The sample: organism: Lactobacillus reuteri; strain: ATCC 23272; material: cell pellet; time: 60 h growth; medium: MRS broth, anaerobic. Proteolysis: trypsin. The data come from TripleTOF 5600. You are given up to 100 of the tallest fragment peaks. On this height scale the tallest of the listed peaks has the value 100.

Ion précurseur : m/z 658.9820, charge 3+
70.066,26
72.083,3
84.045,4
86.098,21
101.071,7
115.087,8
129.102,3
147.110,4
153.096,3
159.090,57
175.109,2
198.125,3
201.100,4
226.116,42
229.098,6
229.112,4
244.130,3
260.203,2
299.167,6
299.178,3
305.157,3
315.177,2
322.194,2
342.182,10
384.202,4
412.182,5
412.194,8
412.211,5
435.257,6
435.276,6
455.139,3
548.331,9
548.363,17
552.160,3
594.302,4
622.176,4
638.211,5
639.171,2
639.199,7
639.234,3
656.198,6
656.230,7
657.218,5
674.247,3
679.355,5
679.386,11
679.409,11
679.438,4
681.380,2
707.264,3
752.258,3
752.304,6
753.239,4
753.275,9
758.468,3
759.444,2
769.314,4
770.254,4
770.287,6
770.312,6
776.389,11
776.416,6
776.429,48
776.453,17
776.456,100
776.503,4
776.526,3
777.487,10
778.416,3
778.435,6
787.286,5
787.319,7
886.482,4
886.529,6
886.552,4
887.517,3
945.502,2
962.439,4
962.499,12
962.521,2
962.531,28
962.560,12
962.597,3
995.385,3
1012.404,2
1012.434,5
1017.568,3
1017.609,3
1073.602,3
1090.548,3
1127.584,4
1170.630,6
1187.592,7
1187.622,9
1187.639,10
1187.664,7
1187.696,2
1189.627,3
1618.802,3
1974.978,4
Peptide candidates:
- ENNDNSLPQWPMIIFR via the M+1 peak - 90%
PTMs: none
Chemical formula: C88H132N24O26S
Calculated monoisotopic mass: 1972.9465 Da
Intensity explained: 37%
Backbone bonds with an ion: 9 of 15
Neutral mass: 1973.924 Da (M+1 peak)
Fragment matches: 70.066 [imm. P], 84.045 [imm. E-18], 86.098 [imm. L/I], 101.071 [imm. Q], 159.090 [imm. W], 305.157 [y2-17], 322.194 [y2], 342.182 [int(PMI)], 412.194 [int(PQW)], 435.276 [y3], 455.139 [b4-18], 548.363 [y4], 594.302 [y9^2], 656.230 [b6-18], 657.218 [b6-17], 674.247 [b6], 679.386 [y5], 759.444 [y6-17], 769.314 [b7-18], 770.287 [b7-17], 770.312 [b7-18 iso1], 776.453 [y6], 787.319 [b7], 945.502 [y7-17], 962.531 [y7], 995.385 [b9-17], 1012.434 [b9], 1073.602 [y8-17], 1090.548 [y8], 1170.630 [y9-17], 1187.639 [y9]